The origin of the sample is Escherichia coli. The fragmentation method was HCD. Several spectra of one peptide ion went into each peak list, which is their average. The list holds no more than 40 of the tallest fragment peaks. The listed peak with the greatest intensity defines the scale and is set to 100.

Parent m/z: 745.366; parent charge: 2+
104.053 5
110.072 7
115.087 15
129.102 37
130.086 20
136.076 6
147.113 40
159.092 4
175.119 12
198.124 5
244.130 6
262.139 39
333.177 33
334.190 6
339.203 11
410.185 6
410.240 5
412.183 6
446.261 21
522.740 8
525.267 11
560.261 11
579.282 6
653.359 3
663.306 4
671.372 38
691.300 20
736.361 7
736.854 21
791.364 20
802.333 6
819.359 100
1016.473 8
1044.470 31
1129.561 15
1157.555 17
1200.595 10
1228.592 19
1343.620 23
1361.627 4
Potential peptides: {"RTGNMMQPQLADK": "confident"}
Modified residues: none
Chemical formula: C60H104N20O20S2
Cleavages seen: 7 of 12
Protein match: Valine--tRNA ligase (valS, P07118)
Organism: Escherichia coli
Order taken from the database: R1-M5, P8-Q9
Peak labels:
b7	819.36
y1	147.11
y2	262.14
y6	671.37
y1-H2O	129.10
y3	333.18
b9	1044.47
b12	1343.62
y4	446.26
precursor-NH3²⁺	736.85
a7	791.36
y1-NH3	130.09
b6	691.30
b11	1228.59
b10	1157.56
a10	1129.56
PQLAD internal	525.27
b5	560.26
PQL internal	339.20
a11	1200.60
a9	1016.47
b9²⁺	522.74
precursor-H2O²⁺	736.36
y2-H2O	244.13
b10²⁺	579.28
b7-NH3	802.33
b7²⁺	410.19
PQLA internal	410.24
Imm-M	104.05
b12-H2O²⁺	663.31
y6-H2O	653.36